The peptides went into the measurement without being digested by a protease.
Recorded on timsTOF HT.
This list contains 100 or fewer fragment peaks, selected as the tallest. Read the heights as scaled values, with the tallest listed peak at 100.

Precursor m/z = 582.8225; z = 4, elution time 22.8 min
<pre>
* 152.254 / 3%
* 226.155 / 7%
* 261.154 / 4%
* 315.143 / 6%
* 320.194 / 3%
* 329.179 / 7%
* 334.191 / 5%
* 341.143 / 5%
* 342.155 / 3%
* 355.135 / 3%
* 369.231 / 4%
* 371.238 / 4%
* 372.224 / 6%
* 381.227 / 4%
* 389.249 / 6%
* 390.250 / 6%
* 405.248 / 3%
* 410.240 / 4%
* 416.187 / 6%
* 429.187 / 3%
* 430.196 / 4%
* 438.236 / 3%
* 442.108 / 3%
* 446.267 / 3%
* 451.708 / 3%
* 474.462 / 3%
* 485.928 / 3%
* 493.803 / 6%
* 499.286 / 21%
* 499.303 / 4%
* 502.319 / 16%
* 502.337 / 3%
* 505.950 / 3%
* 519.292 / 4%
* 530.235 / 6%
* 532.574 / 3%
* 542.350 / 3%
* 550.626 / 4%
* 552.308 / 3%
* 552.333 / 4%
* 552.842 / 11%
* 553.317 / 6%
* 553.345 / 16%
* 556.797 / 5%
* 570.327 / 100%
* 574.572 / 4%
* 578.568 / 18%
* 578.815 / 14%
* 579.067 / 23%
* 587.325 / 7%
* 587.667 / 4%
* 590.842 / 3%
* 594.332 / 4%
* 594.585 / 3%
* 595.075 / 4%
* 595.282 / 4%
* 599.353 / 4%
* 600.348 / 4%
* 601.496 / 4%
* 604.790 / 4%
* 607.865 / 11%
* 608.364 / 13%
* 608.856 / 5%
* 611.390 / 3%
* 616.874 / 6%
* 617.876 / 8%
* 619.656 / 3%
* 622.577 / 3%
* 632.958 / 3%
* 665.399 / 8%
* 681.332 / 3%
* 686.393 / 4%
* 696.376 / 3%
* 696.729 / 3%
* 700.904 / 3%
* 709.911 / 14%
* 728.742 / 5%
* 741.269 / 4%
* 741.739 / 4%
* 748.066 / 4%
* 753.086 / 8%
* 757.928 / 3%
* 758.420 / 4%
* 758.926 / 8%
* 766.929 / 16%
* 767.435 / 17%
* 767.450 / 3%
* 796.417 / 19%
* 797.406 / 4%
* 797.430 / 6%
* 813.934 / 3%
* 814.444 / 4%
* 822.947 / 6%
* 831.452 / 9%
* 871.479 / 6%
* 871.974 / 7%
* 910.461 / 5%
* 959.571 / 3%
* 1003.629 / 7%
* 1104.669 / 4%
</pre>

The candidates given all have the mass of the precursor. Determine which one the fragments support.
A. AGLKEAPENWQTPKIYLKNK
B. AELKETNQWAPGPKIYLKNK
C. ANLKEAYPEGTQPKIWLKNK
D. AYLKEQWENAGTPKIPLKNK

AGLKEAPENWQTPKIYLKNK, choice A. Tally of matched b and y ions: 19 for A, 7 for B, 4 for C and 4 for D.

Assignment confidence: 0.99
Annotation: 261.154 [y2] | 389.249 [y3] | 502.337 [y4] | 665.399 [y5] | 1003.629 [y8] | 502.319 [y8++] | 1104.669 [y9] | 552.842 [y9++] | 616.874 [y10++] | 709.911 [y11++] | 766.929 [y12++] | 831.452 [y13++] | 696.376 [y17+++] | 753.086 [y19+++] | 499.286 [b5] | 570.327 [b6] | 334.191 [b7++] | 796.417 [b8] | 910.461 [b9] | 371.238 [y3-H2O] | 372.224 [y3-NH3] | 381.227 [y6-NH3++] | 493.803 [y8-NH3++] | 607.865 [y10-H2O++] | 608.364 [y10-NH3++] | 700.904 [y11-H2O++] | 757.928 [y12-H2O++] | 758.420 [y12-NH3++] | 822.947 [y13-NH3++] | 871.479 [y14-NH3++] | 552.308 [b6-H2O] | 578.568 [parent-NH3++++] | 226.155 [int PK] | 315.143 [int WQ] | 329.179 [int KEA] | 341.143 [int PEN] | 405.248 [int KIY] | 429.187 [int NWQ] | 519.292 [int YLKN] | 530.235 [int NWQT] | 578.815 [parent-NH3++++ isotope] | 579.067 [parent-NH3++++ 2nd isotope] | 758.926 [y12-NH3++ isotope] | 767.435 [y12++ isotope] | 871.974 [y14-NH3++ isotope]